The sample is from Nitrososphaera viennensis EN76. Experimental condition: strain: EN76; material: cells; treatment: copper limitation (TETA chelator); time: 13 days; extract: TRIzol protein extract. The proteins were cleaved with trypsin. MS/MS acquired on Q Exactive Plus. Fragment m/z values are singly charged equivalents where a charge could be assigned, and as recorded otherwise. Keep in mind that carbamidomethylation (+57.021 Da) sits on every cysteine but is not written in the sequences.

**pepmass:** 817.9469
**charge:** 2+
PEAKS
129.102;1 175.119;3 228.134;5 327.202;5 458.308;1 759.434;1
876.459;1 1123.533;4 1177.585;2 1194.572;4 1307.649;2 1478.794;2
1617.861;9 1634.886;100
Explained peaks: 175.119 is y1; 458.308 is y4; 759.434 is y7; 876.459 is b7; 1177.585 is b10; 1478.794 is y13; 1634.886 is parent
Possible sequences:
1) RISLNYEATELIGR - 90%
Molecular formula: C71H119N21O23; Share of listed intensity explained: 78%; Bond coverage: 4 of 13; From protein: Uncharacterized protein (NVIE_013300, A0A060HQW8); Order taken from the database: I2-E7, A8-E10, L11-G13